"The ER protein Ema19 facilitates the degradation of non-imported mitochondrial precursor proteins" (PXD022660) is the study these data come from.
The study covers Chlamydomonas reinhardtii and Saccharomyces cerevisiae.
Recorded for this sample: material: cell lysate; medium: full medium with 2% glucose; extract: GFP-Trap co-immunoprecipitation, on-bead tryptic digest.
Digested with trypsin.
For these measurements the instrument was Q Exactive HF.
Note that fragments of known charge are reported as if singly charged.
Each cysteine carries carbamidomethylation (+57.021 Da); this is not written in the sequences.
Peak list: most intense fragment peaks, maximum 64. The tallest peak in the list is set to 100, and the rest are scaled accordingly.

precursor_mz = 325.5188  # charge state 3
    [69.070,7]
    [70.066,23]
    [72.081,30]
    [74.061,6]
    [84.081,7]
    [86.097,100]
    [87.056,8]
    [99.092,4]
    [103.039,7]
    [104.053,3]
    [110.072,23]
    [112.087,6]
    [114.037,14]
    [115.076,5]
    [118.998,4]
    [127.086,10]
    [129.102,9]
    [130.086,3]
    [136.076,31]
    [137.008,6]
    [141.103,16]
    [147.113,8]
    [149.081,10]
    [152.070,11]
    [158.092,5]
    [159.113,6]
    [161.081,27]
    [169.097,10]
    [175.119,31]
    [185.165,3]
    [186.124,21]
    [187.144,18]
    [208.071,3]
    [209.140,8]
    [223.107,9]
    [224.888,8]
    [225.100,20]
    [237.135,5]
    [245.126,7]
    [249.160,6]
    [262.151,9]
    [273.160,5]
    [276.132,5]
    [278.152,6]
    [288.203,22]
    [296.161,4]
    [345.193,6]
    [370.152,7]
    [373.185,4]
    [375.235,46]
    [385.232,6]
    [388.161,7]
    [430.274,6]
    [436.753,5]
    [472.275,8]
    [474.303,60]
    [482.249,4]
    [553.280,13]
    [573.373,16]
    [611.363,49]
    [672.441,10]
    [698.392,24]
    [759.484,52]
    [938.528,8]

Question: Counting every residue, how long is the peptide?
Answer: Its length is 8 residues.

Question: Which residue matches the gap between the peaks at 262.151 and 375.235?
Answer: The difference is 113.084, which corresponds to leucine or isoleucine (L/I), residue mass 113.084.

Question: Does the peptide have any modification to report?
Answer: Negative.

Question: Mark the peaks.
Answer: {"175.119": "y1", "262.151": "y2", "375.235": "y3", "474.303": "y4", "611.363": "y5", "698.392": "y6", "158.092": "y1-17", "245.126": "y2-17", "249.160": "a2", "209.140": "internal HV-28", "225.100": "internal SH", "237.135": "internal HV", "370.152": "internal YSH-18", "388.161": "internal YSH", "72.081": "imm(V)", "86.097": "imm(L/I)", "110.072": "imm(H)", "112.087": "imm(R-17)", "136.076": "imm(Y)"}

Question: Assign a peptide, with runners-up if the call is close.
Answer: IYSHVISR
Est. probability: 99%

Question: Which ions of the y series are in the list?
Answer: y1, y2, y3, y4, y5 and y6.

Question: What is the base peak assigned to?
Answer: What appears at m/z 86.097 is imm(L/I), namely the immonium ion of leucine or isoleucine.

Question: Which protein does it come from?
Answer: CTP synthase 2 (URA8, P38627, Saccharomyces cerevisiae), residues 93 to 100.